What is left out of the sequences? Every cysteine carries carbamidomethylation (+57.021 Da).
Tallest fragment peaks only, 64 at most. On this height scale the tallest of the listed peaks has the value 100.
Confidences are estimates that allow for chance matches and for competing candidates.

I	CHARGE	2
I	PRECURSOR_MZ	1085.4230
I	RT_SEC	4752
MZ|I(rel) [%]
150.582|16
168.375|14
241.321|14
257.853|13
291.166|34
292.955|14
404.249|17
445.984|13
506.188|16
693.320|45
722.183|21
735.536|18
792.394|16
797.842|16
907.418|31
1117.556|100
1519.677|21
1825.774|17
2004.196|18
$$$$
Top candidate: DTDCCGDNDPIDVCEIGSK
Match confidence: probable
Chemical formula: C83H132N24O38S3 | Calculated mass: 2168.8296 Da | Mass error: +0.8 ppm | Backbone bonds with an ion: 6 of 18 | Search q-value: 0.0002 | Protein: inorganic diphosphatase (PPA1, A0A671XX14) | Location: 111-129 | Protein's organism: Sparus aurata | Neutral mass: 2168.831 Da
Interpreted peaks: y3 = 291.166, y4 = 404.249, y6 = 693.320, y7 = 792.394, y8 = 907.418, y10 = 1117.556

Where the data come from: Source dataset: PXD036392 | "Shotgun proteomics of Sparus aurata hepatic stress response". organism=Sparus aurata. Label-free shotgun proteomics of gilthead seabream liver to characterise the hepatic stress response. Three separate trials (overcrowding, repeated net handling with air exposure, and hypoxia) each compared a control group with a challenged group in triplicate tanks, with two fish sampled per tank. Digested with trypsin. The instrument used was Q Exactive.